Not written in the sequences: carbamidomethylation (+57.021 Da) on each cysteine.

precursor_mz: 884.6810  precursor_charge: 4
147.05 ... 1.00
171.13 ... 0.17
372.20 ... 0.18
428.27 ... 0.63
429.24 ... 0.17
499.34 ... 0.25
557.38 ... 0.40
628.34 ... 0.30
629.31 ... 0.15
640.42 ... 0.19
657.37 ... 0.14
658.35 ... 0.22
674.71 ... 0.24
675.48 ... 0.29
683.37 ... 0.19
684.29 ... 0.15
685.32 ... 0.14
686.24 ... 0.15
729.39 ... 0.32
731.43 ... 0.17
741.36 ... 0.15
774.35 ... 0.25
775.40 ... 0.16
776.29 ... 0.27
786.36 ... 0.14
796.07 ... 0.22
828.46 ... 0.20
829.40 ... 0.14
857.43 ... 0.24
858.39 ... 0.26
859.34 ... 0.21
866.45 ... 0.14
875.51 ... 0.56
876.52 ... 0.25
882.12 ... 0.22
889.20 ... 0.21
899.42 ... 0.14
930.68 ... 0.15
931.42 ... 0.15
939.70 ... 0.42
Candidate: VAEFNNVTPLSEEEVTSVKDM(ox)SPSAETEAPLAK
Probability: 99%
Modified residues: oxidation on M21 | Elemental formula: C151H243N37O58S | Theoretical neutral mass: 3534.6923 Da | Share of listed intensity explained: 62% | Species: Mus musculus | Neutral mass: 3534.695 Da
Fragment assignments: y1 (147.05), b2 (171.13), y4 (428.27), y5 (499.34), y11^2 (557.38), y6 (628.34), y6 M+1 (629.31), b6-H2O (657.37), b6-NH3 (658.35), y7 (729.39), b7 (774.35), b7 M+1 (775.40), y15^2 (796.07), b8-H2O (857.43), y8 (858.39), b8 (875.51), b8 M+1 (876.52), y17^2 (889.20), y18^2 (939.70)

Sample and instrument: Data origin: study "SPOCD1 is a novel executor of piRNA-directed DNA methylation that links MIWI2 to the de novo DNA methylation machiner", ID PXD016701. The biological source of the sample is Mus musculus. The study asks how the piRNA-guided protein MIWI2 directs de novo DNA methylation of young transposable elements in male foetal germ cells. Anti-HA affinity purifications from foetal testes of mice carrying HA-tagged SPOCD1 were compared with the same purification from wild-type testes to find SPOCD1-associated proteins, with lysates treated with benzonase. Sample conditions: material: foetal testis; time: embryonic day 16.5; genotype: wild type; treatment: benzonase; extract: anti-HA immunoprecipitation. Digestion protease: trypsin. The fragmentation method was HCD, and the measurements were made on Orbitrap Fusion Lumos. The fragment scans are low resolution (about ±0.5 m/z).